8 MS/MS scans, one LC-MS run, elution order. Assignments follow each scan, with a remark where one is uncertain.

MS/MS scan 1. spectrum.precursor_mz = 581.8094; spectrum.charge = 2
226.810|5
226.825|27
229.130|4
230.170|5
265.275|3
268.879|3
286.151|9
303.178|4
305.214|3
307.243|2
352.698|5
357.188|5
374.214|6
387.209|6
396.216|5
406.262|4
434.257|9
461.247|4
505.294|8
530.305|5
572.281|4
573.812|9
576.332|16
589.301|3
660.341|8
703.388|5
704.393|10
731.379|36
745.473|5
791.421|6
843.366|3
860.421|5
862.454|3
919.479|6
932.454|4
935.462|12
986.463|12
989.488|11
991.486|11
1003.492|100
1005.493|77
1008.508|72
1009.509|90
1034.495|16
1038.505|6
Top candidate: unidentified

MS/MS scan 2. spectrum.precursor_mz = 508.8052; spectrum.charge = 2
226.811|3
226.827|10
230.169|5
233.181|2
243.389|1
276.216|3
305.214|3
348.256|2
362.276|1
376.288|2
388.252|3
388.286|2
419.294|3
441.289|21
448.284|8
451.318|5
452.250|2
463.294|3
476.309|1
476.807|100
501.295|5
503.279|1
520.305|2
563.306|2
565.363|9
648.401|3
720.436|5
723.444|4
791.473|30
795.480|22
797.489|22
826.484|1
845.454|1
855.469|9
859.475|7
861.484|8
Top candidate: no reliable match

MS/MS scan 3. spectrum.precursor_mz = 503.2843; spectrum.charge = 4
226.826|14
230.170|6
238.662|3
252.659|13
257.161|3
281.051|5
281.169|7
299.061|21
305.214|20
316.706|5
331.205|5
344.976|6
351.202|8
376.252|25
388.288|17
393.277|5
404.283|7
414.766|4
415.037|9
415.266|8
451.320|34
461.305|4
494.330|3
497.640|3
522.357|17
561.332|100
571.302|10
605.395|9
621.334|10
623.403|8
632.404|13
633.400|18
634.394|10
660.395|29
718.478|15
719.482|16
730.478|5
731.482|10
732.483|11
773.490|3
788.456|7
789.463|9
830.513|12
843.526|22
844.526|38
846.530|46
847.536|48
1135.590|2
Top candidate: unknown

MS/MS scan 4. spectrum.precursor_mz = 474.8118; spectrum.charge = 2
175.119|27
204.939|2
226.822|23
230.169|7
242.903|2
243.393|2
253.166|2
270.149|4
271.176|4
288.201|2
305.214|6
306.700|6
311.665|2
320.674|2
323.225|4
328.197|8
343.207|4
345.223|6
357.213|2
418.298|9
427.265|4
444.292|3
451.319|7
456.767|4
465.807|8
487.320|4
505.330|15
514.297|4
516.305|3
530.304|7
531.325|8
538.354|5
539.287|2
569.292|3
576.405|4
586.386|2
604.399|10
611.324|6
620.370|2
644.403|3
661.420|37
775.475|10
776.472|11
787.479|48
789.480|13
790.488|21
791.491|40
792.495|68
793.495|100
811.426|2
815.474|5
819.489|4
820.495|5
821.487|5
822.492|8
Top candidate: no reliable match

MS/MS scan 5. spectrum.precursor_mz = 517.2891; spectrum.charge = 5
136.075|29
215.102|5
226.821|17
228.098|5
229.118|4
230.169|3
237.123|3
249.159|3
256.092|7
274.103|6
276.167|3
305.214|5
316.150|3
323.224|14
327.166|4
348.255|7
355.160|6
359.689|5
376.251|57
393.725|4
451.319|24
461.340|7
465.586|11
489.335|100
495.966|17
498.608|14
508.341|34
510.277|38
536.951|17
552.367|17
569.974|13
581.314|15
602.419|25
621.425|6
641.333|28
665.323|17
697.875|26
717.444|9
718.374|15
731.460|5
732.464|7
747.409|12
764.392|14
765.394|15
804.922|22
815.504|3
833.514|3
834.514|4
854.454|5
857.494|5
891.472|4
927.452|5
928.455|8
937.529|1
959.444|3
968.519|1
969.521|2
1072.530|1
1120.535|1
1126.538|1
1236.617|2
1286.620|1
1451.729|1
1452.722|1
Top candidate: unidentified

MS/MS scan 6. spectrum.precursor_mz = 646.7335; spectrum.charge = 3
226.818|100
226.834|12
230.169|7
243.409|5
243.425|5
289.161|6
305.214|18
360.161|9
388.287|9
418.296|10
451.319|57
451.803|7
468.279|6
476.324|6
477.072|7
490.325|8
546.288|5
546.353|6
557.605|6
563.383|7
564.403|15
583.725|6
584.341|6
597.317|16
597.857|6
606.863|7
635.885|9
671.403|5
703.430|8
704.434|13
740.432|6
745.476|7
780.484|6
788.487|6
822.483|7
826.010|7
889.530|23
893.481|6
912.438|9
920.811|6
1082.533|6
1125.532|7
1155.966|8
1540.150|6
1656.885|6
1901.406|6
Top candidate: no reliable match

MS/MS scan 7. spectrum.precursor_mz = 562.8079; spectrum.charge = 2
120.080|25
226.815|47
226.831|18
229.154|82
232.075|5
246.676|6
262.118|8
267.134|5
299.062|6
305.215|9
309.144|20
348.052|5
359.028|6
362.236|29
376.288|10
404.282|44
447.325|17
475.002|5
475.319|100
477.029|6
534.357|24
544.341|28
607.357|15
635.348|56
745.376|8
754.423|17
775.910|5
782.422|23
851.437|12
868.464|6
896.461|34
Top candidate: (+304.21)-VAC(+57.02)FNPL
ID confidence: toss-up
Identified fragments:
120.080|25 = F immonium
226.815|47 = ?
226.831|18 = ?
229.154|82 = y2
232.075|5 = int(AC(+57.02))
246.676|6 = ?
262.118|8 = int(FN)
267.134|5 = ?
299.062|6 = ?
305.215|9 = cleaved tag
309.144|20 = ?
348.052|5 = ?
359.028|6 = ?
362.236|29 = ?
376.288|10 = a1
404.282|44 = b1
447.325|17 = a2
475.002|5 = ?
475.319|100 = b2
477.029|6 = ?
534.357|24 = ?
544.341|28 = ?
607.357|15 = a3
635.348|56 = b3
745.376|8 = ?
754.423|17 = a4
775.910|5 = ?
782.422|23 = b4
851.437|12 = ?
868.464|6 = a5
896.461|34 = b5

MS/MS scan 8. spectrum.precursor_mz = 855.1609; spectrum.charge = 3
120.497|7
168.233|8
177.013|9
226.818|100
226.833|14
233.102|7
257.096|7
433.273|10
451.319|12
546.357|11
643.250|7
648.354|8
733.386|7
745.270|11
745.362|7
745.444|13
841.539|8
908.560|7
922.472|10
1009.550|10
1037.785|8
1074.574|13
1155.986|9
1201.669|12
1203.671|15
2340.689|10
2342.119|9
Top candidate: no peptide assigned

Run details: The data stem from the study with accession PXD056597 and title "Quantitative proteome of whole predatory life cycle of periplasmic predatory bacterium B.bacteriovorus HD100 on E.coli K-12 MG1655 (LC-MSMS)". The origin of the sample is Bdellovibrio bacteriovorus HD100. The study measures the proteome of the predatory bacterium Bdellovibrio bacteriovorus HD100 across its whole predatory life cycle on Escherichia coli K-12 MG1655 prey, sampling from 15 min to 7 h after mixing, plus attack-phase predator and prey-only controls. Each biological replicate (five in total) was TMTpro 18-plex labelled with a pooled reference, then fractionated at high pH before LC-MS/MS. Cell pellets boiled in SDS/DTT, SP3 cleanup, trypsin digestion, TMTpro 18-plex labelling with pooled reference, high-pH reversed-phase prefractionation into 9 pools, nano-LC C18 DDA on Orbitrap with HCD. Conditions of this sample: strain: HD100 and K-12 MG1655; material: cell pellet; genotype: wild type; medium: Ca/HEPES buffer. Proteins were digested with trypsin. Data acquired on Orbitrap Fusion Lumos.